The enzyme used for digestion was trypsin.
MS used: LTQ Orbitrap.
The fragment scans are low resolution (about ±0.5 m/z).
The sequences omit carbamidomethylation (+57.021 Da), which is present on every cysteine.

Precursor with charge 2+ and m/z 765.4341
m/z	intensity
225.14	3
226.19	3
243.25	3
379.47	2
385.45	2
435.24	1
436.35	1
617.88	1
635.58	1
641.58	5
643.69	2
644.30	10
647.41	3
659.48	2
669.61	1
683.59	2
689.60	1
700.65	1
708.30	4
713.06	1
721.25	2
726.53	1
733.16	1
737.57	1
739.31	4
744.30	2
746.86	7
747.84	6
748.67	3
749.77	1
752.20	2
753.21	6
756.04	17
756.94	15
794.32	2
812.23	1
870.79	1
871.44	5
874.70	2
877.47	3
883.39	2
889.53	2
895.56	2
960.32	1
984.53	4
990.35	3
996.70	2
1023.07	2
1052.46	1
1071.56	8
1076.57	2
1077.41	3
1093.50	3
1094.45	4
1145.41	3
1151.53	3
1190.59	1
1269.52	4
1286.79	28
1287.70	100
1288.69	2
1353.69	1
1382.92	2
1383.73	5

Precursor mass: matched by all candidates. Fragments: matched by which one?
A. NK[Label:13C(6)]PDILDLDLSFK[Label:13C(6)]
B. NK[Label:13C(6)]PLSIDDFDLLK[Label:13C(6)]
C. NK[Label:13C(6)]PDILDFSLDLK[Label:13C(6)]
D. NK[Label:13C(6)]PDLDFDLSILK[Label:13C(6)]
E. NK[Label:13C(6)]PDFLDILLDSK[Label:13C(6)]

Candidate B.

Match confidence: 99%
Peak annotations: [(984.53, "y_8"), (1071.56, "y_9"), (889.53, "b_8"), (1151.53, "b_10"), (739.31, "y_6-NH3"), (756.04, "p-H2O++")]